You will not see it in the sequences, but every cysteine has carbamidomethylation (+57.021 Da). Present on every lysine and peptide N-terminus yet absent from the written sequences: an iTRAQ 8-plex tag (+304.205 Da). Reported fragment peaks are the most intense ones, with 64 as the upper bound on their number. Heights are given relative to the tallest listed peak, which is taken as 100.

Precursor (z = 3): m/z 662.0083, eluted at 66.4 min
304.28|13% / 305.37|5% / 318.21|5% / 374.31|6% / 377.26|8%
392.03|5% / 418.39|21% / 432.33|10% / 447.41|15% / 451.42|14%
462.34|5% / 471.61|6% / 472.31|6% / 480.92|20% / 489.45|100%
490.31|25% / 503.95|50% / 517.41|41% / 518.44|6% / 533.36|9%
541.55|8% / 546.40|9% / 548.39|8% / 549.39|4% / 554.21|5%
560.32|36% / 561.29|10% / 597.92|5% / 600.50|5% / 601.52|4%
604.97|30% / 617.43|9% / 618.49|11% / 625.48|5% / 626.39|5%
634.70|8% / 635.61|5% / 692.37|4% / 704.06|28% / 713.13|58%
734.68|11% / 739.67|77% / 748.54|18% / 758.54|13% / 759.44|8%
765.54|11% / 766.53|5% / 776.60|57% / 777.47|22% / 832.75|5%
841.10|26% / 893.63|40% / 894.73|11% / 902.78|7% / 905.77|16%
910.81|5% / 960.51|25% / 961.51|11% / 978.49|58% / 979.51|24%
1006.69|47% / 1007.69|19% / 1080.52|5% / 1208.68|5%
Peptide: LVTM[Oxidation]QIW[Oxidation]DTAGQER (90%)
Elemental formula: C78[13C]7H138N23[15N]O28S; Mass error: -0.4 ppm; Bonds covered: 12 of 13; Order not shown by the fragments: D8-T9
Marked peaks: 304.28 y(2), 418.39 b(1), 432.33 y(3), 447.41 b(5)++, 472.31 y(4)-NH3, 480.92 y(8)-H2O++, 489.45 a(2) or y(4), 503.95 b(6)++, 517.41 b(2), 518.44 b(2) isotope, 546.40 y(9)++, 560.32 y(5), 561.29 y(5) isotope, 600.50 b(3)-H2O, 604.97 b(7)++, 618.49 b(3), 704.06 b(9)-H2O++, 713.13 b(9)++, 734.68 y(12)++, 739.67 b(10)-H2O++, 748.54 b(10)++, 765.54 b(4), 766.53 b(4) isotope, 776.60 y(7) or b(11)++, 841.10 b(12)++, 893.63 b(5), 894.73 b(5) isotope, 905.77 b(13)++, 960.51 y(8)-H2O, 961.51 y(8)-H2O isotope, 978.49 y(8), 979.51 y(8) isotope, 1006.69 b(6), 1007.69 b(6) isotope, 1208.68 b(7)

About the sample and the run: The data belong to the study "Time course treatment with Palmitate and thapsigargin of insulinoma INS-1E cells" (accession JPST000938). Source organism: Rattus rattus. The sample: material: INS-1E insulinoma cells; strain: INS-1E. Protease for the digest: trypsin. Fragmentation was carried out by CID, with LTQ Orbitrap Velos as the instrument. Expect fragment mass errors of up to 0.5 m/z.